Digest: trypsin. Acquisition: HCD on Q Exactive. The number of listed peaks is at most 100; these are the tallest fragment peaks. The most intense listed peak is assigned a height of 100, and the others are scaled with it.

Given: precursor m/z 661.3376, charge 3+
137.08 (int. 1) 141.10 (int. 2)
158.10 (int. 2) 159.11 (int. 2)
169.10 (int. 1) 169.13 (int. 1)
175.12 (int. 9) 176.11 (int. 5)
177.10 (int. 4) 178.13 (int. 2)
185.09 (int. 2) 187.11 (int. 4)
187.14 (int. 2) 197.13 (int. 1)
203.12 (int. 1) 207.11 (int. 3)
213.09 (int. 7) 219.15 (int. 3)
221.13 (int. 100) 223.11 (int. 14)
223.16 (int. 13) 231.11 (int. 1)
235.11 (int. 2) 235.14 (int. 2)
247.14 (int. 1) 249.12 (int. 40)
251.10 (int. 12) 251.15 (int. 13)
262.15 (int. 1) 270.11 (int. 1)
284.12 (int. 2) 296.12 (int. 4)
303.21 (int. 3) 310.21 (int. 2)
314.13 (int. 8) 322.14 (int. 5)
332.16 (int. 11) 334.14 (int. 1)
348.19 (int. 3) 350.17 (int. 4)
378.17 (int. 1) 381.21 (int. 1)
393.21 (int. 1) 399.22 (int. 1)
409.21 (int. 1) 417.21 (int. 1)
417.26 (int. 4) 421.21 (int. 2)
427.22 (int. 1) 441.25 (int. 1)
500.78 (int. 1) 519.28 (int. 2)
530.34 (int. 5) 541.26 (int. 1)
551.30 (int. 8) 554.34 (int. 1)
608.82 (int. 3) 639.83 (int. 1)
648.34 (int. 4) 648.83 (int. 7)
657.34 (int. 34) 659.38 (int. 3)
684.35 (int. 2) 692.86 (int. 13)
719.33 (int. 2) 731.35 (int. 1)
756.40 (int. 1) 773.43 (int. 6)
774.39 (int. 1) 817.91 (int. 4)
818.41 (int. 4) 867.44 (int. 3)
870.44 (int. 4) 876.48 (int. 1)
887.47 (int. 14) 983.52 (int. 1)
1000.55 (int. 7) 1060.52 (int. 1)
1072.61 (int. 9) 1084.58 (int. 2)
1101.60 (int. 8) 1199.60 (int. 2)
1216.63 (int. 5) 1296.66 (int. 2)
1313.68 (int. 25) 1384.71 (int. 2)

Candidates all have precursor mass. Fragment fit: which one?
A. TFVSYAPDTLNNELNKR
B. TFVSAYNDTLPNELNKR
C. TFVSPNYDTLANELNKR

A - TFVSYAPDTLNNELNKR.

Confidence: 0.99
Interpreted peaks:
a2+ 221.13
b2+ 249.12
y11++ 657.34
y11+ 1313.68
internal SY-CO 223.11
y7+ 887.47
y12++ 692.86
internal SY 251.10
internal YAP 332.16
y1+ 175.12
internal PDT 314.13
y9+ 1101.60
y9++ 551.30
internal PD 213.09
y11-NH3++ 648.83
y8+ 1000.55
y6+ 773.43
y10+ 1216.63
y4+ 530.34
internal SYA 322.14
y14++ isotope 818.41
internal VSY 350.17
y14++ 817.91
internal PDT-H2O 296.12
y7-NH3+ 870.44
y11-H2O++ 648.34
internal VS 187.11
y3+ 417.26
internal FV-CO 219.15
b3+ 348.19
y5+ 659.38
internal YA-CO 207.11
y15++ 867.44
y2+ 303.21
y10++ 608.82
y12-NH3++ 684.35
y11-NH3+ 1296.66
internal PD-CO 185.09
internal VS-CO 159.11
internal YA 235.11
y12+ 1384.71
internal APD 284.12
y10-NH3+ 1199.60
internal VSYA 421.21
y9-NH3+ 1084.58
internal AP-CO 141.10
y13++ 774.39
internal PDTL 427.22
internal AP 169.10
internal FV 247.14
internal PDTLN 541.26
b2-H2O+ 231.11
b4-H2O+ 417.21
y8++ 500.78
y6-NH3+ 756.40
y8-NH3+ 983.52